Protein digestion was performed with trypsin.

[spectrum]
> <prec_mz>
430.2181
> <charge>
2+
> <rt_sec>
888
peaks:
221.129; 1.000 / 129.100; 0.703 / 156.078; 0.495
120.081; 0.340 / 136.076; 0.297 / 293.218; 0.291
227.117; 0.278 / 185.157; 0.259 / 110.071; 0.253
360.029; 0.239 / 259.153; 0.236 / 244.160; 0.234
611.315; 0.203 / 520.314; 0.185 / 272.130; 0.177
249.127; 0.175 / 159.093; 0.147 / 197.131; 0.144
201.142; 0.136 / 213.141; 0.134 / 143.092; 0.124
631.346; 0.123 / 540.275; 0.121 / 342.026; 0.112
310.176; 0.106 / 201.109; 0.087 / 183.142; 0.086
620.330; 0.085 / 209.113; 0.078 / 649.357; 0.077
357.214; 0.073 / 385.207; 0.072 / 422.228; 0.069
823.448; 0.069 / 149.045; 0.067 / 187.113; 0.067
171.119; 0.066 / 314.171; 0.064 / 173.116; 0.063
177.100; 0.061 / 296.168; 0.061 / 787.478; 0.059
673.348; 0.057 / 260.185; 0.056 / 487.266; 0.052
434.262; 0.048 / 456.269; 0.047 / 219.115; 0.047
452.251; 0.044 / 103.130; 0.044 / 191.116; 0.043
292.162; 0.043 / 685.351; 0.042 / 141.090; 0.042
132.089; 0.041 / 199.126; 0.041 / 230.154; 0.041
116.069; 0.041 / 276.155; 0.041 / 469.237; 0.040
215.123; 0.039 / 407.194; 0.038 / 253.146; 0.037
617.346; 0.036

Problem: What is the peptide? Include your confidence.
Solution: TFAAEIAH
Match confidence: 0.98

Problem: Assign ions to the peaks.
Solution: 221.129 [a2] | 156.078 [y1] | 120.081 [Imm-F] | 227.117 [y2] | 110.071 [Imm-H] | 611.315 [y6] | 249.127 [b2] | 540.275 [y5] | 385.207 [AAEI internal] | 314.171 [AEI internal] | 292.162 [a3] | 469.237 [y4]

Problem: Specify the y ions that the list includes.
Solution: y1, y2, y4, y5 and y6.

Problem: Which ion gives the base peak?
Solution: Peak at m/z 221.129, assigned a2: the first 2 residues (TF), charge 1+, minus CO.

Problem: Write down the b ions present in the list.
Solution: b2.

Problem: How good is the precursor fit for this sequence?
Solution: Theory gives m/z 430.2191; the error is then -2.2 ppm.